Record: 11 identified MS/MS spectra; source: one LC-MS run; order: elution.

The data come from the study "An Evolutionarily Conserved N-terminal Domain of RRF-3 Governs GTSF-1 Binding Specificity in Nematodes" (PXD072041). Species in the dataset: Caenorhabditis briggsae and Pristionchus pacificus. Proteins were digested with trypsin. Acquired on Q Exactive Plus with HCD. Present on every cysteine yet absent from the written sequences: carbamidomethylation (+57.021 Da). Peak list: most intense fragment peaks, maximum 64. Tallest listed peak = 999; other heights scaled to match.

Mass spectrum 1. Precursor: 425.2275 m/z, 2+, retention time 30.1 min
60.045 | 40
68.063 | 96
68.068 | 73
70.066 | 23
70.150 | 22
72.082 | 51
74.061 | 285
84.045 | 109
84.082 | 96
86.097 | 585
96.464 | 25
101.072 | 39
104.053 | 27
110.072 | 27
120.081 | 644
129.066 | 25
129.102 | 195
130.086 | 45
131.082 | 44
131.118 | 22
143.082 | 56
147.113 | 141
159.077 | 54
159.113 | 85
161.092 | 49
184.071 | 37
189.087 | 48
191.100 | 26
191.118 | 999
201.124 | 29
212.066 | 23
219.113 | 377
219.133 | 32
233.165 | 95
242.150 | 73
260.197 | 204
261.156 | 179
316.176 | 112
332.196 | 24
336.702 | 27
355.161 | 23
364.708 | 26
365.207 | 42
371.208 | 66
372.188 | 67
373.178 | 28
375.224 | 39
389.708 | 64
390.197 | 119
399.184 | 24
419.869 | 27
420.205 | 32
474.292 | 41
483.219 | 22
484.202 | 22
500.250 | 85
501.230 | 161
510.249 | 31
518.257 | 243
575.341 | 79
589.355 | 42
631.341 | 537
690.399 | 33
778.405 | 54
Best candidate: AFIQENK (0.99)
Modifications: none; Monoisotopic mass: 848.4392 Da; Explained intensity: 70%; Cleavages seen: 6 of 6; Residues whose order the peaks leave open: none
Annotated peaks: 84.05 = imm(E-H2O); 84.08 = imm(K-NH3); 86.10 = imm(L/I); 101.07 = imm(Q); 120.08 = imm(F); 129.10 = y1-H2O; 130.09 = y1-NH3; 147.11 = y1; 191.12 = a2; 219.11 = b2; 242.15 = internal IQ; 261.16 = y2; 316.18 = y5 2+; 332.20 = b3; 372.19 = y3-H2O; 389.71 = y6 2+; 390.20 = y3; 500.25 = y4-H2O; 501.23 = y4-NH3; 518.26 = y4; 631.34 = y5; 778.41 = y6

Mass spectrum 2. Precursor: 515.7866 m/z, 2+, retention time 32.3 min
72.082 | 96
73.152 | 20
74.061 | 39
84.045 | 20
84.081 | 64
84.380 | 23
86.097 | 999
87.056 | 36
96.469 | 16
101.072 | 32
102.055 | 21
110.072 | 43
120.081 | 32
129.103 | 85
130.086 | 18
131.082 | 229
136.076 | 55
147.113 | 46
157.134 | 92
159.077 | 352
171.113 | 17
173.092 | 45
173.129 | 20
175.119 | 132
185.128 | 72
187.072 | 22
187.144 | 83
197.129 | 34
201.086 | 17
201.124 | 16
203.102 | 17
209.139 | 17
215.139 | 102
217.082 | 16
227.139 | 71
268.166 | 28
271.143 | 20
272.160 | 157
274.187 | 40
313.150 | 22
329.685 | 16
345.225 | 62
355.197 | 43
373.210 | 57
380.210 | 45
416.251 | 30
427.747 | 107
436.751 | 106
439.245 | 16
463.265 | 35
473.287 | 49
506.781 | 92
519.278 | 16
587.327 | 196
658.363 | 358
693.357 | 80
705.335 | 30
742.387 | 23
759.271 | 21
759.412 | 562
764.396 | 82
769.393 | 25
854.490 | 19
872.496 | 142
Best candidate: SALTANQAVR (0.99)
Modifications: none; Monoisotopic mass: 1029.5567 Da; Explained intensity: 82%; Cleavages seen: 8 of 9; Residues whose order the peaks leave open: S1-A2
Annotated peaks: 72.08 = imm(V); 74.06 = imm(T); 84.05 = imm(Q-NH3); 86.10 = imm(L/I); 87.06 = imm(N); 101.07 = imm(Q); 131.08 = a2; 157.13 = internal AL-CO; 159.08 = b2; 171.11 = internal AV; 173.09 = internal TA; 175.12 = y1; 185.13 = internal AL; 187.14 = internal LT-CO; 197.13 = internal LT-H2O; 215.14 = internal LT; 272.16 = b3; 274.19 = y2; 329.69 = y6 2+; 345.23 = y3; 355.20 = b4-H2O; 373.21 = b4; 380.21 = y7 2+; 427.75 = y8-H2O 2+; 436.75 = y8 2+; 463.27 = y9-H2O 2+; 473.29 = y4; 506.78 = precursor-H2O 2+; 587.33 = y5; 658.36 = y6; 742.39 = y7-NH3; 759.41 = y7; 854.49 = y8-H2O; 872.50 = y8

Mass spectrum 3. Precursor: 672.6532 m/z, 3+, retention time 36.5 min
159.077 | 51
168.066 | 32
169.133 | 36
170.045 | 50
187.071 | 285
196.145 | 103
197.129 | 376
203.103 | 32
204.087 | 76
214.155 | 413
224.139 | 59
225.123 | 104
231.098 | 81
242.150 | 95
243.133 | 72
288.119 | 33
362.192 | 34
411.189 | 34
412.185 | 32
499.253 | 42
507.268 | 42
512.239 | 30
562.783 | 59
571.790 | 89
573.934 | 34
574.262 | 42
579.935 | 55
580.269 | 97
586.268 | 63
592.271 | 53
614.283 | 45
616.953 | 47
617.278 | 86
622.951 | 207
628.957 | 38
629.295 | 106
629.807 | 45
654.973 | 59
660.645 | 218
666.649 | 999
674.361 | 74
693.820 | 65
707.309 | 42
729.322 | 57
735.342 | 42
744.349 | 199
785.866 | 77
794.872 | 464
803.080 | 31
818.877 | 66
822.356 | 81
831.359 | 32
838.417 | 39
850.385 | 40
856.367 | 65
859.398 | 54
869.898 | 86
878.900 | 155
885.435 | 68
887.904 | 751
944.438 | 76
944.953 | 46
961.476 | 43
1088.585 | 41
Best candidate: QIGETTEDEKKEEHTEL (0.99)
Modifications: none; Monoisotopic mass: 2014.9331 Da; Explained intensity: 69%; Cleavages seen: 12 of 16; Residues whose order the peaks leave open: K11-E13, T15-L17
Annotated peaks: 159.08 = internal GE-CO; 187.07 = internal GE; 203.10 = internal TT; 214.16 = a2; 224.14 = b2-H2O; 225.12 = b2-NH3; 231.10 = internal ET; 242.15 = b2; 243.13 = y2-H2O; 288.12 = internal GET; 362.19 = y3; 411.19 = b4-NH3; 499.25 = y4; 507.27 = y8 2+; 512.24 = b5-NH3; 562.78 = y9-H2O 2+; 571.79 = y9 2+; 592.27 = y15 3+; 629.30 = y10 2+; 666.65 = precursor-H2O 3+; 693.82 = y11 2+; 735.34 = y12-H2O 2+; 744.35 = y12 2+; 785.87 = y13-H2O 2+; 794.87 = y13 2+; 818.88 = b14-H2O 2+; 850.39 = y14-H2O 2+; 856.37 = b8-H2O; 859.40 = y14 2+; 869.90 = b15-NH3 2+; 878.90 = y15-H2O 2+; 885.44 = y7; 887.90 = y15 2+; 944.44 = y16 2+

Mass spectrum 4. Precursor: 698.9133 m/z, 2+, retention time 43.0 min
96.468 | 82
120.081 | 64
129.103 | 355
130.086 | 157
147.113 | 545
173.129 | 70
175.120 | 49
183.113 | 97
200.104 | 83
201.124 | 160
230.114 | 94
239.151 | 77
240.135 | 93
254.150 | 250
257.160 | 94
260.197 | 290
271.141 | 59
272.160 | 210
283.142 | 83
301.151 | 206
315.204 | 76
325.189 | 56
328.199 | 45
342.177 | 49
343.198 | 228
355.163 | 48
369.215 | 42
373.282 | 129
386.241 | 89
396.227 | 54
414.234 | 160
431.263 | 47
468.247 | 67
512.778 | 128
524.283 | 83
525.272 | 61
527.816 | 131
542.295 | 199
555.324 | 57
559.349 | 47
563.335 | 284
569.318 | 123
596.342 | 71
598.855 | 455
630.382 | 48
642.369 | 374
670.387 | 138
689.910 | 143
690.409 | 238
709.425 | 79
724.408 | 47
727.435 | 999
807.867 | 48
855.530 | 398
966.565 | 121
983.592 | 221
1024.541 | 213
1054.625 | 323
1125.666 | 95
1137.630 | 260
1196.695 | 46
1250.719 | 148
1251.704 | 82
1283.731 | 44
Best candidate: LSAAAQKPAGEIIK (0.99)
Modifications: none; Monoisotopic mass: 1395.8086 Da; Explained intensity: 92%; Cleavages seen: 12 of 13; Residues whose order the peaks leave open: G10-E11
Annotated peaks: 129.10 = y1-H2O; 130.09 = y1-NH3; 147.11 = y1; 173.13 = a2; 183.11 = b2-H2O; 200.10 = internal AQ; 201.12 = b2; 230.11 = internal SAA; 254.15 = b3-H2O; 257.16 = internal QK; 260.20 = y2; 271.14 = internal AAQ; 272.16 = b3; 301.15 = internal SAAA; 315.20 = a4; 325.19 = b4-H2O; 328.20 = internal AQK; 342.18 = internal AAAQ; 343.20 = b4; 355.16 = internal PAGE; 373.28 = y3; 386.24 = a5; 396.23 = b5-H2O; 414.23 = b5; 468.25 = internal PAGEI; 512.78 = b11 2+; 524.28 = b6-H2O; 525.27 = b6-NH3; 527.82 = y10 2+; 542.30 = b6; 559.35 = y5; 563.34 = y11 2+; 569.32 = b12 2+; 598.86 = y12 2+; 630.38 = y6; 642.37 = y13 2+; 670.39 = b7; 689.91 = precursor-H2O 2+; 690.41 = precursor-H2O 2+ iso1; 709.43 = y7-H2O; 727.44 = y7; 855.53 = y8; 966.57 = y9-NH3; 983.59 = y9; 1024.54 = b11; 1054.63 = y10; 1125.67 = y11; 1137.63 = b12; 1196.70 = y12; 1250.72 = b13; 1283.73 = y13

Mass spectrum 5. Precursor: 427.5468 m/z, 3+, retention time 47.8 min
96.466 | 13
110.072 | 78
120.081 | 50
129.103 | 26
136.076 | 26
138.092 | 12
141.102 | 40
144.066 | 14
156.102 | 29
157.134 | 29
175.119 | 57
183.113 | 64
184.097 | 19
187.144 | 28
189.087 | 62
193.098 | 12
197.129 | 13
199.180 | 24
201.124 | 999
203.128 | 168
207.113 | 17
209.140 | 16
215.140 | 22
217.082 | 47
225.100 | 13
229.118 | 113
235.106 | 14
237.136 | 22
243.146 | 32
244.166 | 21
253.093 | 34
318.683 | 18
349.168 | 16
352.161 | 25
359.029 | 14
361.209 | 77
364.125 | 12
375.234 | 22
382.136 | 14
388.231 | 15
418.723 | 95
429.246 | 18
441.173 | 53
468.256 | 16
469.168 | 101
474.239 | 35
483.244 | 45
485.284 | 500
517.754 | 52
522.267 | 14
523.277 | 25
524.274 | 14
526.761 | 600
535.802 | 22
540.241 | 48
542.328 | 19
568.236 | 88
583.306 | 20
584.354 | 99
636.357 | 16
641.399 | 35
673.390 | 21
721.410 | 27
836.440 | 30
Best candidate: DLSEDHVPNVR (0.99)
Modifications: none; Monoisotopic mass: 1279.6157 Da; Explained intensity: 75%; Cleavages seen: 9 of 10; Residues whose order the peaks leave open: N9-V10
Annotated peaks: 110.07 = imm(H); 175.12 = y1; 189.09 = internal SE-CO; 197.13 = internal VP; 201.12 = a2; 209.14 = internal HV-CO; 217.08 = internal SE; 225.10 = internal DH-CO; 229.12 = b2; 237.14 = internal HV; 243.15 = y4 2+; 253.09 = internal DH; 352.16 = internal DHV; 361.21 = y6 2+; 364.13 = internal EDH-H2O; 382.14 = internal EDH; 388.23 = y3; 418.72 = y7 2+; 468.26 = y4-NH3; 469.17 = internal SEDH; 474.24 = y8-H2O 2+; 483.24 = y8 2+; 485.28 = y4; 517.75 = y9-H2O 2+; 526.76 = y9 2+; 583.31 = y10 2+; 584.35 = y5; 721.41 = y6; 836.44 = y7

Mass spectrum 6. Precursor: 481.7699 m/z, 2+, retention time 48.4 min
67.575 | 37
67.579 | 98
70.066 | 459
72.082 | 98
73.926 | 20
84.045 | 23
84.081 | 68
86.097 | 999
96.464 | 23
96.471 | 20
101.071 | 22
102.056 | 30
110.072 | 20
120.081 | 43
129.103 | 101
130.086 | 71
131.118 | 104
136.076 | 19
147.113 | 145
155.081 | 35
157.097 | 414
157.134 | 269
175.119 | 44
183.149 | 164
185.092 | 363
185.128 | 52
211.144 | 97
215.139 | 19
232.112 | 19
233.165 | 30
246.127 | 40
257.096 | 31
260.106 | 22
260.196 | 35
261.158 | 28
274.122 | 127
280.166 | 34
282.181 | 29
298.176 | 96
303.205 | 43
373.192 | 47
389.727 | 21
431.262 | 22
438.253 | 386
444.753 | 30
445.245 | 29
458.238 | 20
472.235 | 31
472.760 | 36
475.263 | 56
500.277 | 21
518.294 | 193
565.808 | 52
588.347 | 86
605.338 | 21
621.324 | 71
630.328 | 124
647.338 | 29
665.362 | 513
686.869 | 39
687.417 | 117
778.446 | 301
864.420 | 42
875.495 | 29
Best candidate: SPIFSQGVK (0.99)
Modifications: none; Monoisotopic mass: 961.5233 Da; Explained intensity: 74%; Cleavages seen: 7 of 8; Residues whose order the peaks leave open: G7-V8
Annotated peaks: 70.07 = imm(P); 72.08 = imm(V); 84.05 = imm(Q-NH3); 84.08 = imm(K-NH3); 86.10 = imm(L/I); 101.07 = imm(Q); 120.08 = imm(F); 129.10 = y1-H2O; 130.09 = y1-NH3; 147.11 = y1; 157.10 = a2; 183.15 = internal PI-CO; 185.09 = b2; 211.14 = internal PI; 233.17 = internal IF-CO; 261.16 = internal IF; 280.17 = b3-H2O; 298.18 = b3; 303.21 = y3; 389.73 = y7 2+; 431.26 = y4; 438.25 = y8 2+; 445.25 = b4; 472.76 = precursor-H2O 2+; 518.29 = y5; 630.33 = internal PIFSQG; 665.36 = y6; 778.45 = y7; 875.50 = y8

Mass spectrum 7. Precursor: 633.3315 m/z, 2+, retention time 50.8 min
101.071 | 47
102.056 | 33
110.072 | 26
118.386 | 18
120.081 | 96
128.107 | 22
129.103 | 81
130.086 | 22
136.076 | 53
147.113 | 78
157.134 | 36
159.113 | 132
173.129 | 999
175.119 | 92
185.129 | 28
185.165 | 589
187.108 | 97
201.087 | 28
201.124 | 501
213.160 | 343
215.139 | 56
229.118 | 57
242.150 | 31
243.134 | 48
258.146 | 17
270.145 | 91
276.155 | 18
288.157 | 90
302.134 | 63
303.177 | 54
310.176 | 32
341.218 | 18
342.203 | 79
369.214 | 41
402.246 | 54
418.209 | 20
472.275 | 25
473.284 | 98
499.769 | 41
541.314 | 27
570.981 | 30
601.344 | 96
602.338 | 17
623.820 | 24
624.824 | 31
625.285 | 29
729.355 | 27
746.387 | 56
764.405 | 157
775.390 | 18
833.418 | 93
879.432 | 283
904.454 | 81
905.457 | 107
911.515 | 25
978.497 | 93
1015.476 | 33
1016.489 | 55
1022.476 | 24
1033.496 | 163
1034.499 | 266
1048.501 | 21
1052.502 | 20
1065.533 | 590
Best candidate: TVSVDYQAVQR (0.99)
Modifications: none; Monoisotopic mass: 1264.6412 Da; Explained intensity: 55%; Cleavages seen: 9 of 10; Residues whose order the peaks leave open: T1-V2
Annotated peaks: 101.07 = imm(Q); 136.08 = imm(Y); 159.11 = internal VS-CO; 173.13 = a2; 175.12 = y1; 187.11 = internal VS; 201.12 = b2; 270.15 = b3-H2O; 288.16 = b3; 302.13 = internal SVD; 303.18 = y2; 369.21 = b4-H2O; 402.25 = y3; 473.28 = y4; 601.34 = y5; 764.41 = y6; 879.43 = y7; 978.50 = y8; 1048.50 = y9-NH3; 1065.53 = y9

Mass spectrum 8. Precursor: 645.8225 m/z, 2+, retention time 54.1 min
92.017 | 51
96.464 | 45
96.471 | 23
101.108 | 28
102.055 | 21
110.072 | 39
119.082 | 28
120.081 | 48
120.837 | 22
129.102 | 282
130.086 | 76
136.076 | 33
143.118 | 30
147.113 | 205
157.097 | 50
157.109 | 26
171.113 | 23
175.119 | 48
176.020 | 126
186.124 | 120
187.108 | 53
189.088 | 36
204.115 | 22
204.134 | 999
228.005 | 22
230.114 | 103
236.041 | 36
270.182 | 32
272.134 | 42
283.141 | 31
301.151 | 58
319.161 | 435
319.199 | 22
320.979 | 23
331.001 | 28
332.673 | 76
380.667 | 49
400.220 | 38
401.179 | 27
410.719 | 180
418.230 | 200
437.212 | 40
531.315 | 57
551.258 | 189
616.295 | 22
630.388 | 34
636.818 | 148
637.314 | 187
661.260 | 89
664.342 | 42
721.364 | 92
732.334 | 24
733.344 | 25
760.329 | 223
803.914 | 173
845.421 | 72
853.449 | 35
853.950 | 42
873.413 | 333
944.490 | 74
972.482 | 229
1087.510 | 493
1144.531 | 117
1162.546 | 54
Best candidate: RDEMEVIVDGK (0.99)
Modifications: none; Monoisotopic mass: 1289.6286 Da; Explained intensity: 72%; Cleavages seen: 8 of 10; Residues whose order the peaks leave open: R1-D2, M4-E5
Annotated peaks: 101.11 = imm(K); 102.06 = imm(E); 129.10 = y1-H2O; 130.09 = y1-NH3; 147.11 = y1; 186.12 = y2-H2O; 187.11 = y2-NH3; 204.13 = y2; 272.13 = b2; 301.15 = y3-H2O; 319.16 = y3; 380.67 = b6 2+; 400.22 = y4-H2O; 401.18 = b3; 418.23 = y4; 437.21 = b7 2+; 531.32 = y5; 630.39 = y6; 636.82 = precursor-H2O 2+; 637.31 = precursor-NH3 2+; 661.26 = b5; 732.33 = a6; 760.33 = b6; 845.42 = a7; 873.41 = b7; 944.49 = a8; 972.48 = b8; 1087.51 = b9; 1144.53 = b10

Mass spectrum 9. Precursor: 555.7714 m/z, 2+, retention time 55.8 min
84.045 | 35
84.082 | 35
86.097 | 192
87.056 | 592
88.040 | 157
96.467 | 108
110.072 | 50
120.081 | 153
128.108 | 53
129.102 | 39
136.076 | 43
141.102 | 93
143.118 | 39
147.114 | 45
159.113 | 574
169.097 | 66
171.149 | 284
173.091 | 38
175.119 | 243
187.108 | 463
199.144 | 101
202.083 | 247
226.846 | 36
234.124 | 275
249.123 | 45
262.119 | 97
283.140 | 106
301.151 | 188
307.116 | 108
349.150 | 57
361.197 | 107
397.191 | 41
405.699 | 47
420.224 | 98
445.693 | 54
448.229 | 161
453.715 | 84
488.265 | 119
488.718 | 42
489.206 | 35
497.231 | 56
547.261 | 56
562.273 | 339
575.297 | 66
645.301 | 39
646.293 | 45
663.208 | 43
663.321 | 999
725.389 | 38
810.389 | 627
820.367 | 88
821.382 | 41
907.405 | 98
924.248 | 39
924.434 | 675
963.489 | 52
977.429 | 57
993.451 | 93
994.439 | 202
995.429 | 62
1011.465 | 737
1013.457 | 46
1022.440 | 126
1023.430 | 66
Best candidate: VSNFTNSWR (0.99)
Modifications: none; Monoisotopic mass: 1109.5254 Da; Explained intensity: 64%; Cleavages seen: 7 of 8; Residues whose order the peaks leave open: F4-T5
Annotated peaks: 87.06 = imm(N); 120.08 = imm(F); 159.11 = a2; 169.10 = b2-H2O; 175.12 = y1; 187.11 = b2; 202.08 = internal SN; 234.12 = internal NF-CO; 249.12 = internal FT; 262.12 = internal NF; 283.14 = b3-H2O; 301.15 = b3; 349.15 = internal SNF; 361.20 = y2; 405.70 = y6 2+; 448.23 = y3; 453.72 = y7-H2O 2+; 489.21 = internal TNSW; 497.23 = y8-H2O 2+; 547.26 = precursor-NH3 2+; 562.27 = y4; 645.30 = b6-H2O; 810.39 = y6; 907.41 = y7-NH3; 924.43 = y7; 993.45 = y8-H2O; 994.44 = y8-NH3; 1011.47 = y8

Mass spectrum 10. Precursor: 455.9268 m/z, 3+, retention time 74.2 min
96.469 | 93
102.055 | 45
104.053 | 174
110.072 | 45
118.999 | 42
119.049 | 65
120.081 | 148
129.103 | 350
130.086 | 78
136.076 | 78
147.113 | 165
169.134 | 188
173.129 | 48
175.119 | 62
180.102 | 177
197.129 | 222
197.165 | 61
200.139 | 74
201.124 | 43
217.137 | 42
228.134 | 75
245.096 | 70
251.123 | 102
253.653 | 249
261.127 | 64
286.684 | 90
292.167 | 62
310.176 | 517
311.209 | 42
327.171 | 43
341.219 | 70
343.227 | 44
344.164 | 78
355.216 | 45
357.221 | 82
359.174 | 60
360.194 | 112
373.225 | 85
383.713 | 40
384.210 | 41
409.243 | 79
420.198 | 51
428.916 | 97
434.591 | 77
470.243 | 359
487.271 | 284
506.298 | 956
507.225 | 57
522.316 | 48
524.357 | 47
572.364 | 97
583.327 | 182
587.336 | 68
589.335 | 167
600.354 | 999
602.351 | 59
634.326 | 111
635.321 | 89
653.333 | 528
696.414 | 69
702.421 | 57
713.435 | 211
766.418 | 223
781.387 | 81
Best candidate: KMINILM(+15.99)PVYK (0.99)
Modifications: oxidation on M7; Monoisotopic mass: 1364.7560 Da; Explained intensity: 79%; Cleavages seen: 8 of 10; Residues whose order the peaks leave open: K1-I3
Annotated peaks: 104.05 = imm(M); 129.10 = y1-H2O; 130.09 = y1-NH3; 136.08 = imm(Y); 147.11 = y1; 169.13 = internal PV-CO; 197.13 = internal PV; 200.14 = internal IN-CO; 228.13 = internal IN; 245.10 = internal M(+15.99)P; 253.65 = y4 2+; 261.13 = internal LM(+15.99); 292.17 = b5-NH3 2+; 310.18 = y2; 327.17 = y5 2+; 341.22 = internal INI; 344.16 = internal M(+15.99)PV; 355.22 = b3-H2O; 357.22 = b6 2+; 359.17 = internal MIN; 360.19 = internal PVY; 373.23 = b3; 383.71 = y6 2+; 409.24 = y3; 434.59 = precursor-CH4SO 3+; 470.24 = b4-NH3; 487.27 = b4; 506.30 = y4; 507.23 = internal M(+15.99)PVY; 583.33 = b5-NH3; 589.34 = y5-CH4SO; 600.35 = b5; 653.33 = y5; 696.41 = b6-NH3; 702.42 = y6-CH4SO; 713.44 = b6; 766.42 = y6

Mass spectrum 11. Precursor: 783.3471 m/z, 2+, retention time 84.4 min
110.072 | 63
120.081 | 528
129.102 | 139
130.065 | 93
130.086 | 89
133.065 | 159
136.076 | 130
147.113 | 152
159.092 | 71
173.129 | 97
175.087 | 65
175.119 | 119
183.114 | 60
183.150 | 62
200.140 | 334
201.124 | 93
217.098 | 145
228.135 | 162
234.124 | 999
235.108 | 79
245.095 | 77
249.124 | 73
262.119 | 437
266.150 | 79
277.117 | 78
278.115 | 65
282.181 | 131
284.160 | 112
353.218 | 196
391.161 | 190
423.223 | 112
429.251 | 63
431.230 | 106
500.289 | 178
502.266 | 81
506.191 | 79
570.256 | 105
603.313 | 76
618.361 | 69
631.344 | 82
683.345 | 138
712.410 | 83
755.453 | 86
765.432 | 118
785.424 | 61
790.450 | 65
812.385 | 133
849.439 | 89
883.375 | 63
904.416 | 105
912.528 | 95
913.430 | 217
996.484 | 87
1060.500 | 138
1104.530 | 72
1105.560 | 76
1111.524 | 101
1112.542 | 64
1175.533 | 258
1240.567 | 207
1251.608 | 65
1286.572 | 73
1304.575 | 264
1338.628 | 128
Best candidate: NFEDFTELM(+15.99)FEK (0.99)
Modifications: oxidation on M9; Monoisotopic mass: 1564.6756 Da; Explained intensity: 53%; Cleavages seen: 9 of 11; Residues whose order the peaks leave open: N1-F2, F10-E11
Annotated peaks: 120.08 = imm(F); 129.10 = y1-H2O; 130.09 = y1-NH3; 147.11 = y1; 234.12 = a2; 245.10 = b2-NH3; 249.12 = internal FT; 262.12 = b2; 277.12 = internal FE; 391.16 = b3; 423.22 = y3; 506.19 = b4; 570.26 = y4; 683.35 = y5; 812.39 = y6; 849.44 = y7-CH4SO; 913.43 = y7; 1060.50 = y8; 1111.52 = y9-CH4SO; 1175.53 = y9; 1240.57 = y10-CH4SO; 1286.57 = y10-H2O; 1304.58 = y10